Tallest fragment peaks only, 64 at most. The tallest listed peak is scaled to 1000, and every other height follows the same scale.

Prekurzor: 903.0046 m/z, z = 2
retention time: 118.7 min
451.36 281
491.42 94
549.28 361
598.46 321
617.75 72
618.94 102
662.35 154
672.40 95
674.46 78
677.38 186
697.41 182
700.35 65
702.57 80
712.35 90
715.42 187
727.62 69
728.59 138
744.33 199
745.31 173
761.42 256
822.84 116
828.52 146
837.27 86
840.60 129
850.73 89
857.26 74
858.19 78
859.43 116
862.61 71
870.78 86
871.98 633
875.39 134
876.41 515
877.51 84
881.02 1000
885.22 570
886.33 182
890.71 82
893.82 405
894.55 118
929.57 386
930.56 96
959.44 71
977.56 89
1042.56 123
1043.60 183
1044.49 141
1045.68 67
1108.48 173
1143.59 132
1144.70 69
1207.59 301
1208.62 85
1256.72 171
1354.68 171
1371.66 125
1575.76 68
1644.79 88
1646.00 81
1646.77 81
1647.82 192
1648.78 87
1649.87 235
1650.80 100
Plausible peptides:
* (tmtpro)-EDIVDTMVFK(tmtpro), 99%
Modified residues: a TMTpro tag on the N-terminus and a TMTpro tag on K10 | Formula: C69[13C]14H135N13[15N]4O24S | Error: +0.5 ppm | Intensity explained: 41% | Organism: Homo sapiens | Neutral mass: 1803.995 Da
Annotated peaks:
- 451.36: y1
- 598.46: y2
- 697.41: y3
- 828.52: y4
- 929.57: y5
- 1143.59: y7
- 1256.72: y8
- 1371.66: y9
- 549.28: b2
- 662.35: b3
- 761.42: b4
- 876.41: b5
- 977.56: b6
- 1108.48: b7
- 1207.59: b8
- 1354.68: b9
- 959.44: b6-H2O
- 893.82: parent-H2O++
- 877.51: b5 isotope
- 930.56: y5 isotope
- 1144.70: y7 isotope
- 1208.62: b8 isotope

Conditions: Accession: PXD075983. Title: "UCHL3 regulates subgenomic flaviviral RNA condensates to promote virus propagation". The origin of the sample is Homo sapiens. Sample details: strain: HEK293; material: streptavidin pulldown of cell lysate; extract: biotinylated proteins (BASU proximity labelling, streptavidin enrichment); mixed conditions: ZIKV sfRNA-BoxB or control RNA motif, Zika virus or mock infection. Proteins were subjected to digestion with trypsin. The instrument in this experiment was Q Exactive HF; ions were fragmented by CID. Fragment masses are of low resolution, good to about 0.5 m/z.